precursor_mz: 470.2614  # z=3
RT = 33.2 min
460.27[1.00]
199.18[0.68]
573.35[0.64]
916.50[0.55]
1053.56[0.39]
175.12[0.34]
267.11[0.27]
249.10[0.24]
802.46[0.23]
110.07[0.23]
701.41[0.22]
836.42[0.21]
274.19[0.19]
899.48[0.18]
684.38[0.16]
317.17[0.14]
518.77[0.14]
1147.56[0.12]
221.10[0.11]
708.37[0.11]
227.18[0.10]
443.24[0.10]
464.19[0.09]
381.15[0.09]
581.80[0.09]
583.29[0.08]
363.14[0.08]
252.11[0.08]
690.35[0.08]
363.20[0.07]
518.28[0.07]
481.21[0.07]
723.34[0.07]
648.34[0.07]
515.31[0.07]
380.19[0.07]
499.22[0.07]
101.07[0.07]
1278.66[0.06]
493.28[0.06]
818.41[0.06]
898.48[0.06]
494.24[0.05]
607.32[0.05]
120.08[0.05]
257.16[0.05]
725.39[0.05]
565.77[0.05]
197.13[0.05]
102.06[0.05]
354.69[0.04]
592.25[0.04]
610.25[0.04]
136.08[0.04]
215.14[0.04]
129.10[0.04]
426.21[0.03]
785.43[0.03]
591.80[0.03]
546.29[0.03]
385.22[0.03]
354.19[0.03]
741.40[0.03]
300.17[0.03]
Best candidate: LIEHNTQIWVR
Conf.: 99%
PTMs: none; Chemical formula: C64H101N19O17; Theoretical neutral mass: 1407.7623 Da; Precursor error: +0.1 ppm; Protein: ATP citrate synthase (acl2, A0A8S8ZNP2); Protein positions: 421-431; Specificity: one end was not made by the enzyme
Interpreted peaks: 101.07 [Q immonium], 102.06 [E immonium], 110.07 [H immonium], 175.12 [y1], 199.18 [a2], 227.18 [b2], 249.10 [EH-H2O internal], 252.11 [HN internal], 257.16 [y2-NH3], 267.11 [EH internal], 274.19 [y2], 300.17 [IW internal], 354.69 [b6(2+)], 363.14 [EHN-H2O internal], 380.19 [IEH internal], 381.15 [EHN internal], 443.24 [y3-NH3], 460.27 [y3], 481.21 [HNTQ internal], 493.28 [b4], 494.24 [IEHN internal], 518.28 [y8-H2O(2+)], 518.77 [y8-NH3(2+)], 573.35 [y4], 583.29 [y9-NH3(2+)], 591.80 [y9(2+)], 607.32 [b5], 648.34 [y10(2+)], 684.38 [y5-NH3], 690.35 [b6-H2O], 701.41 [y5], 708.37 [b6], 785.43 [y6-NH3], 802.46 [y6], 818.41 [b7-H2O], 836.42 [b7], 898.48 [y7-H2O], 899.48 [y7-NH3], 916.50 [y7], 1053.56 [y8], 1278.66 [y10-NH3]

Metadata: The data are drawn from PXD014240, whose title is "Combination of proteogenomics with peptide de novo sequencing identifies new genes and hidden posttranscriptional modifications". The sample is from Sordaria macrospora. Experimental condition: strain: R19027 (wild type); genotype: wild type; genome: PRJNA391581; material: mycelium; time: 7 days; medium: BMM liquid medium; method: trypsin digestion, pH 8. Proteins were cut into peptides with trypsin.